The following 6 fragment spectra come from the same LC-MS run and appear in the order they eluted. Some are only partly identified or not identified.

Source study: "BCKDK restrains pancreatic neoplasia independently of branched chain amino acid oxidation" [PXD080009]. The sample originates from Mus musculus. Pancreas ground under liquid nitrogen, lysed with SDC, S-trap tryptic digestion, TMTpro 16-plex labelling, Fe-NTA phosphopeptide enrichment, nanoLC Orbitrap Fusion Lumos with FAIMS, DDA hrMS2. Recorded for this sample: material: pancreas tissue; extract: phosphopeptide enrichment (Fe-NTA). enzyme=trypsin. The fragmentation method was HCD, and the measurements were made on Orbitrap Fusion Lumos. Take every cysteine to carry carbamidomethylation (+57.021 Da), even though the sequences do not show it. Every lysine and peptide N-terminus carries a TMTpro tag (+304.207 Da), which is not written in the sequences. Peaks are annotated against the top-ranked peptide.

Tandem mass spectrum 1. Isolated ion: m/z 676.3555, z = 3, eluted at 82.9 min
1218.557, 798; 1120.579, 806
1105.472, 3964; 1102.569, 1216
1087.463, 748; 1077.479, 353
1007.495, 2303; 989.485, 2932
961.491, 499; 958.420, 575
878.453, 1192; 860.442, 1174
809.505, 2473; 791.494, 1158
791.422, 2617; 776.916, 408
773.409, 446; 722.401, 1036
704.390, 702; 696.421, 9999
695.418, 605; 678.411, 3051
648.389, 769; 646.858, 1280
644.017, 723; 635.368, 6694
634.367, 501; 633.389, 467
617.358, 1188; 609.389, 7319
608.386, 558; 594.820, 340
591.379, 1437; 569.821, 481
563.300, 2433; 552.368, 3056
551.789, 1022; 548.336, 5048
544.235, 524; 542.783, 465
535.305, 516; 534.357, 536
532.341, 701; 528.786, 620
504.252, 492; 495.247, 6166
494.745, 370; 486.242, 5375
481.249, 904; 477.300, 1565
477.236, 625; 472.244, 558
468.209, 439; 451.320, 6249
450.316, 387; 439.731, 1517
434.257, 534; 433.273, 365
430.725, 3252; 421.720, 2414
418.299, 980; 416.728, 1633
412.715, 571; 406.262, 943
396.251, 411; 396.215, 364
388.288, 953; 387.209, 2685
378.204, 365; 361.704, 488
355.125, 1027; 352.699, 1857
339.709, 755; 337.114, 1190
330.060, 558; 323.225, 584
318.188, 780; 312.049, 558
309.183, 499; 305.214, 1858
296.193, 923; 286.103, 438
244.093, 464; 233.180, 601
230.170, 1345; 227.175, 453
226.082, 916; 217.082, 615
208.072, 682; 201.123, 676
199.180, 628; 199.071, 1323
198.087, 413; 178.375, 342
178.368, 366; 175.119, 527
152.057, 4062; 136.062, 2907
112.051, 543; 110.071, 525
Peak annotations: 451.320 [y(1) +K]; 552.368 [y(2) +T]; 609.389 [y(3) +G]; 696.421 [y(4) +S]; 809.505 [y(5) +L]; 406.262 [b(1) +T]; 477.300 [b(2) +A]; 548.336 [b(3) +A]; 635.368 [b(4) +S]; 722.401 [b(5) +S]; 1105.472 [b(8) +S[+79.9663]SE]; 1218.557 [b(9) +L]; 534.357 [y(2)-H2O]; 591.379 [y(3)-H2O]; 296.193 [y(3)-H2O++]; 678.411 [y(4)-H2O]; 339.709 [y(4)-H2O++]; 791.494 [y(5)-H2O]; 396.251 [y(5)-H2O++]; 617.358 [b(4)-H2O]; 704.390 [b(5)-H2O]; 791.422 [b(6)-H3PO4]; 878.453 [b(7)-H3PO4]; 958.420 [b(7)-H2O]; 1007.495 [b(8)-H3PO4]; 1087.463 [b(8)-H2O]; 1120.579 [b(9)-H3PO4]; 1077.479 [a(8)]; 199.071 [SE-H2O internal]; 199.180 [LL-CO internal]; 201.123 [LS internal]; 217.082 [SE internal]; 227.175 [LL internal]; 305.214 [cleaved tag]
Call: TAASSS[+79.9663]SELLSGTK (confidence 90%) or TAASS[+79.9663]SSELLSGTK (confidence 5%)
Explained intensity: 51%

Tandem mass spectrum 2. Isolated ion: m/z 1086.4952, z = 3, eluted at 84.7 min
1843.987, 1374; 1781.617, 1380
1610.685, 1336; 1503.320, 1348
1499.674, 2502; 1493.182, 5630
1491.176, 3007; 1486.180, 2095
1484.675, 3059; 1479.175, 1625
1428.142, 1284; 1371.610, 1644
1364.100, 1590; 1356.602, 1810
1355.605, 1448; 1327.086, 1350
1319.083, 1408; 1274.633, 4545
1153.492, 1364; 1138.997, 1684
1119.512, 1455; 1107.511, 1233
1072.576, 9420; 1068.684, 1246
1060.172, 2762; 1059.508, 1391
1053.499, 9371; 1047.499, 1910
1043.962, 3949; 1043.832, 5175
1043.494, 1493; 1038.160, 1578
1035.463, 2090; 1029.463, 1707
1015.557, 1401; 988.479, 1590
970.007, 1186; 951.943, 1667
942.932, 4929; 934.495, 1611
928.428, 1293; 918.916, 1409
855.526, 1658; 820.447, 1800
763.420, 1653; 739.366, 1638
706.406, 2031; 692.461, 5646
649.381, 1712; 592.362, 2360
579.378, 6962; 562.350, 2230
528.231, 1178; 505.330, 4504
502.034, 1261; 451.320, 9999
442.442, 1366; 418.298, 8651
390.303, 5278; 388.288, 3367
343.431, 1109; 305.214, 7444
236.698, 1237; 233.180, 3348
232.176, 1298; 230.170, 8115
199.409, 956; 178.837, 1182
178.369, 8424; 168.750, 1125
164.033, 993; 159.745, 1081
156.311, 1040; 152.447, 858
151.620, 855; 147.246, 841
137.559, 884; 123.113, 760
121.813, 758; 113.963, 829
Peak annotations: 451.320 [y(1) +K]; 579.378 [y(2) +Q]; 692.461 [y(3) +L]; 855.526 [y(4) +Y]; 1015.557 [y(5) +C]; 1072.576 [y(6) +G]; 1274.633 [y(8) +SD]; 418.298 [b(1) +L]; 505.330 [b(2) +S]; 592.362 [b(3) +S]; 649.381 [b(4) +G]; 706.406 [b(5) +G]; 763.420 [b(6) +G]; 820.447 [b(7) +G]; 934.495 [b(9) +GG]; 562.350 [y(2)-NH3]; 1153.492 [y(17)-NH3++]; 739.366 [b(15)-H3PO4++]; 942.932 [b(18)-H3PO4++]; 1043.962 [b(20)-H3PO4++]; 390.303 [a(1)]; 1053.499 [p-H3PO4+++]; 305.214 [cleaved tag]
Call: LSSGGGGGGGS[+79.9663]SSSRYEDSDGCYLQK selected as M+1 (confidence 35%) or LSSGGGGGGGSS[+79.9663]SSRYEDSDGCYLQK selected as M+1 (confidence 25%) or LSSGGGGGGGSSS[+79.9663]SRYEDSDGCYLQK selected as M+1 (confidence 20%) or LSSGGGGGGGSSSS[+79.9663]RYEDSDGCYLQK selected as M+1 (confidence 20%)

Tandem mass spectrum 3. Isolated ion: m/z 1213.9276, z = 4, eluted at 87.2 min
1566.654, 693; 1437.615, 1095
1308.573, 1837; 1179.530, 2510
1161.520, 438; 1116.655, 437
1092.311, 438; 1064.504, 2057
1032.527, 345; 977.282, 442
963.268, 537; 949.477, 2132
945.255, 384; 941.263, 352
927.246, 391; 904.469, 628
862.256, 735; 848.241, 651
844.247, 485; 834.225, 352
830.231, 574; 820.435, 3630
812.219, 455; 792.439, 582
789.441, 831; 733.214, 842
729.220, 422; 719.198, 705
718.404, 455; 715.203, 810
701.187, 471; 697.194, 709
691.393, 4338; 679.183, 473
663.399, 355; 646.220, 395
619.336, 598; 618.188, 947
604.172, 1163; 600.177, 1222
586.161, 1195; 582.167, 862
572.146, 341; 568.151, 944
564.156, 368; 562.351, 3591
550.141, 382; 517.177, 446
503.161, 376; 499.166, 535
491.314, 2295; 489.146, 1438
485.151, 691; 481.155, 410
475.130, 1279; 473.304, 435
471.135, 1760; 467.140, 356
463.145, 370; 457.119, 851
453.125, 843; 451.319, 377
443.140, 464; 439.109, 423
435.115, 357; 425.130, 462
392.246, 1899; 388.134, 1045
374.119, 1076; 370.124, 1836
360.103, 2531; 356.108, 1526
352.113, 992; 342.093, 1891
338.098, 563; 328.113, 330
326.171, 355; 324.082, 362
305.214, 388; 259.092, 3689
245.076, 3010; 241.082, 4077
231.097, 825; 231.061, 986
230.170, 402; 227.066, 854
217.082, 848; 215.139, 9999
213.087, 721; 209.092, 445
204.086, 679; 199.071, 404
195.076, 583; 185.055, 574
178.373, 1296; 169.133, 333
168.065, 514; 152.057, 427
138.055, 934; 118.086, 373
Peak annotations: 118.086 [y(1) +V]; 215.139 [y(2) +P]; 392.246 [b(1) +S]; 491.314 [b(2) +V]; 562.351 [b(3) +A]; 691.393 [b(4) +E]; 820.435 [b(5) +E]; 949.477 [b(6) +E]; 1064.504 [b(7) +D]; 1179.530 [b(8) +D]; 1308.573 [b(9) +E]; 1437.615 [b(10) +E]; 1566.654 [b(11) +E]; 326.171 [y(3)-H2O]; 473.304 [b(2)-H2O]; 1161.520 [b(8)-H2O]; 663.399 [a(4)]; 792.439 [a(5)]; 342.093 [EDD-H2O internal]; 356.108 [EED-H2O internal]; 360.103 [EDD internal]; 370.124 [EEE-H2O internal]; 374.119 [EED internal]; 388.134 [EEE internal]; 475.130 [DEDD internal]; 489.146 [EEDD internal]; 503.161 [EEED internal]; 517.177 [EEEE internal]; 305.214 [cleaved tag]
Call: SVAEEEDDEEEDEDDEDEDDEEEDDEDDDEEEEEEEPV (confidence 90%)
Explained intensity: 50%

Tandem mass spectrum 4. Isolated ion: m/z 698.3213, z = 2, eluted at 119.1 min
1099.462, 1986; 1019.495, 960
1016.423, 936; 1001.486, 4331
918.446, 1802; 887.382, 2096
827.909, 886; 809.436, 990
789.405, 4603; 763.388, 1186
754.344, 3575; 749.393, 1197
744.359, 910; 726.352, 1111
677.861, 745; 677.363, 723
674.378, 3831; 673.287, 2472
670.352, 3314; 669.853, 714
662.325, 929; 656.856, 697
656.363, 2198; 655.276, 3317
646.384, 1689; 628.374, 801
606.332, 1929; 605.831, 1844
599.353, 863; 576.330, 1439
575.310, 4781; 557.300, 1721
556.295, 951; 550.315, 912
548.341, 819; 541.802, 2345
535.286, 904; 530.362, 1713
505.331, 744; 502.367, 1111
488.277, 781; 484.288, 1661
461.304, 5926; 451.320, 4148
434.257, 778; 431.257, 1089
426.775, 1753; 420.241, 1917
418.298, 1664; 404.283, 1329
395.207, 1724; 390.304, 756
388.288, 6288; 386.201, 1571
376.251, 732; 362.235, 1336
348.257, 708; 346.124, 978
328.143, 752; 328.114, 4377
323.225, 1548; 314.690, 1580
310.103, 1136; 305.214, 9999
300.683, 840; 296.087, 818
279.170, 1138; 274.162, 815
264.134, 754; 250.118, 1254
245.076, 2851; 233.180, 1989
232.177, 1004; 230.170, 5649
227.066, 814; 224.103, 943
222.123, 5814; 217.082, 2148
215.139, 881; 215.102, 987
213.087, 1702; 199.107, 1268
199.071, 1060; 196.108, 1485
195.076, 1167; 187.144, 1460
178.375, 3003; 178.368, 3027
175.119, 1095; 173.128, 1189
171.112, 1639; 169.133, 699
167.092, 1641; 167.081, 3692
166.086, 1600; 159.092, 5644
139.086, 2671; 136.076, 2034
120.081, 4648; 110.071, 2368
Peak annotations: 166.086 [y(1) +F]; 279.170 [y(2) +L]; 362.235 [b(1) +G]; 673.287 [b(4) +S[+79.9663]GS]; 887.382 [b(6) +VD]; 1016.423 [b(7) +E]; 431.257 [b(2)-H3PO4]; 488.277 [b(3)-H3PO4]; 575.310 [b(4)-H3PO4]; 655.276 [b(4)-H2O]; 674.378 [b(5)-H3PO4]; 754.344 [b(5)-H2O]; 789.405 [b(6)-H3PO4]; 918.446 [b(7)-H3PO4]; 1019.495 [b(8)-H3PO4]; 1099.462 [b(8)-H2O]; 328.114 [DET-H2O internal]; 346.124 [DET internal]; 120.081 [F immonium]; 305.214 [cleaved tag]
Call: GS[+79.9663]GSVDETLF (confidence 98%)
Explained intensity: 29%

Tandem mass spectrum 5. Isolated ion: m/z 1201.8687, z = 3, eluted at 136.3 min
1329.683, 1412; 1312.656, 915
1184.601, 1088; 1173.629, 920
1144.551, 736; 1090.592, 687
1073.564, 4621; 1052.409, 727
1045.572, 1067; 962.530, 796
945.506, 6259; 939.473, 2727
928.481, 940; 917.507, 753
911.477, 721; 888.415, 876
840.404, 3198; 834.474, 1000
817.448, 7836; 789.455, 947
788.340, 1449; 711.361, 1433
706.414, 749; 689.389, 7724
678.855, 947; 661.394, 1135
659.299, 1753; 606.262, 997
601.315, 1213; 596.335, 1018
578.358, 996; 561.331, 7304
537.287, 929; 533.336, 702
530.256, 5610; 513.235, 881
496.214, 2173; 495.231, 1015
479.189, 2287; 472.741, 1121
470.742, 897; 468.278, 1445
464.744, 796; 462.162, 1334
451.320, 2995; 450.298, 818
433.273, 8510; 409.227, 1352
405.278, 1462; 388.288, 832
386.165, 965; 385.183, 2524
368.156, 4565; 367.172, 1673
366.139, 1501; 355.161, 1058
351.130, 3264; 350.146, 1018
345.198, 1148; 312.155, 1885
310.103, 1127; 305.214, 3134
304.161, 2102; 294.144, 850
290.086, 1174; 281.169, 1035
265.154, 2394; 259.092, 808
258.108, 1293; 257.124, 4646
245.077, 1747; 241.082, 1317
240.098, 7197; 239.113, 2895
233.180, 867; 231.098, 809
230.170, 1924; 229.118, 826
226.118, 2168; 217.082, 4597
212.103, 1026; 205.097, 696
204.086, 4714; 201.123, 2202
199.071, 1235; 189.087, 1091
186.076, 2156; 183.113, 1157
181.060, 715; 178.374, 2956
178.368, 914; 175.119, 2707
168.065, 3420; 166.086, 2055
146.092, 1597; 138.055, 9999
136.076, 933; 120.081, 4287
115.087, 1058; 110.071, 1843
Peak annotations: 166.086 [y(1) +F]; 265.154 [y(2) +V]; 433.273 [b(1) +Q]; 561.331 [b(2) +Q]; 689.389 [b(3) +Q]; 817.448 [b(4) +Q]; 945.506 [b(5) +Q]; 1073.564 [b(6) +Q]; 1329.683 [b(8) +QQ]; 928.481 [b(5)-NH3]; 1184.601 [b(7)-NH3]; 1312.656 [b(8)-NH3]; 405.278 [a(1)]; 533.336 [a(2)]; 661.394 [a(3)]; 789.455 [a(4)]; 917.507 [a(5)]; 1045.572 [a(6)]; 368.156 [QQE-H2O internal]; 385.183 [QQQ internal]; 386.165 [QQE internal]; 110.071 [H immonium]; 120.081 [F immonium]; 305.214 [cleaved tag]
Call: QQQQQQQQQQQEQQHS[+79.9663]SFEDELSEVF (confidence 35%) or QQQQQQQQQQQEQQHSSFEDELS[+79.9663]EVF (confidence 25%) or QQQQQQQQQQQEQQHSS[+79.9663]FEDELSEVF (confidence 25%)

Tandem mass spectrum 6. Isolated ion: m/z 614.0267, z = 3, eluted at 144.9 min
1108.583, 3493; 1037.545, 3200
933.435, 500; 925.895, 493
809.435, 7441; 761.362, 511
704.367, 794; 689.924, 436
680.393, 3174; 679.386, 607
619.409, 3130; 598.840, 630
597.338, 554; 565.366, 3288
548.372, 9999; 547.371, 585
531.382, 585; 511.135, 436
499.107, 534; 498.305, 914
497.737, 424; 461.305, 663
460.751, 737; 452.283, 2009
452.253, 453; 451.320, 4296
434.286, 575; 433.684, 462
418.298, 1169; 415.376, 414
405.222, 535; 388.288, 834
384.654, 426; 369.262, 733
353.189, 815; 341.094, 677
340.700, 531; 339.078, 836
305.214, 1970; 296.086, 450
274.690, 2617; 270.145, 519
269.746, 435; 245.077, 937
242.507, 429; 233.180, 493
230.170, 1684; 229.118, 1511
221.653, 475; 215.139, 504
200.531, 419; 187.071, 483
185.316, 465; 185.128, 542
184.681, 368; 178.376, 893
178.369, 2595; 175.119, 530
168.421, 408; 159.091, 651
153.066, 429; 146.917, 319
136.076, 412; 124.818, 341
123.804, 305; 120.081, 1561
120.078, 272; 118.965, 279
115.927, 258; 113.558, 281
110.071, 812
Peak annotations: 451.320 [y(1) +K]; 548.372 [y(2) +P]; 274.690 [y(2)++]; 619.409 [y(3) +A]; 452.283 [b(1) +F]; 565.366 [b(2) +I]; 680.393 [b(3) +D]; 809.435 [b(4) +E]; 1037.545 [b(6) +LD]; 1108.583 [b(7) +A]; 185.128 [AI internal]; 187.071 [DA internal]; 229.118 [ID internal]; 245.077 [DE internal]; 120.081 [F immonium]; 305.214 [cleaved tag]
Call: FIDELDAIAPK (confidence 99%)
Explained intensity: 60%